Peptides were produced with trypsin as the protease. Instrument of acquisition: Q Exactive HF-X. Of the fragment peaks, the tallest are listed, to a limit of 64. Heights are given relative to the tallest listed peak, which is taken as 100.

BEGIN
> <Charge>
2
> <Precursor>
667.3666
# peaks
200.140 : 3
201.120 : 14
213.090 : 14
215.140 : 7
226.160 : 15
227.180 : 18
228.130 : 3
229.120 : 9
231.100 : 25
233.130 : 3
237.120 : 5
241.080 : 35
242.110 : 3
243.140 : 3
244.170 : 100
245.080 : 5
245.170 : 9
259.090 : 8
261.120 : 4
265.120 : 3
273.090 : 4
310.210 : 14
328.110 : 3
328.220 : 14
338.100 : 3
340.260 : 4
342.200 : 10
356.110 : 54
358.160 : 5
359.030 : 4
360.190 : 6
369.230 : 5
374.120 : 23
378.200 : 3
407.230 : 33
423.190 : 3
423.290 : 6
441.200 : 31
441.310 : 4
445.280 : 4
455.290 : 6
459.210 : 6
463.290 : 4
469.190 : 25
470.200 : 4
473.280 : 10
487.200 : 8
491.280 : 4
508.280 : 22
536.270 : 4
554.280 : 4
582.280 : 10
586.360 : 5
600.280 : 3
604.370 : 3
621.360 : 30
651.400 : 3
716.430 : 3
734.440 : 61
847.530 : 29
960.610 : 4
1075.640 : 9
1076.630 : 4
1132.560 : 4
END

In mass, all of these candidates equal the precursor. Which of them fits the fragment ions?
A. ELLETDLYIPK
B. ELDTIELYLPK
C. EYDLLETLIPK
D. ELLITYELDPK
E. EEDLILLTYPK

Candidate E, EEDLILLTYPK. Matched b and y ion counts: 1 for A, 3 for B, 1 for C, 1 for D and 12 for E.

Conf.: 95%
Fragment assignments: 215.14: internal LT; 229.12: internal DL; 231.10: a2; 241.08: b2-H2O; 244.17: y2; 259.09: b2; 265.12: internal TY; 310.21: internal LLT-H2O; 328.22: internal LLT; 340.26: internal LIL; 342.20: internal DLI; 356.11: b3-H2O; 358.16: internal EDL; 360.19: internal LTY-H2O; 374.12: b3; 378.20: internal LTY; 407.23: y3; 441.31: internal ILLT; 459.21: a4; 469.19: b4-H2O; 487.20: b4; 508.28: y4; 582.28: b5-H2O; 600.28: b5; 621.36: y5; 716.43: y6-H2O; 734.44: y6; 847.53: y7; 960.61: y8; 1075.64: y9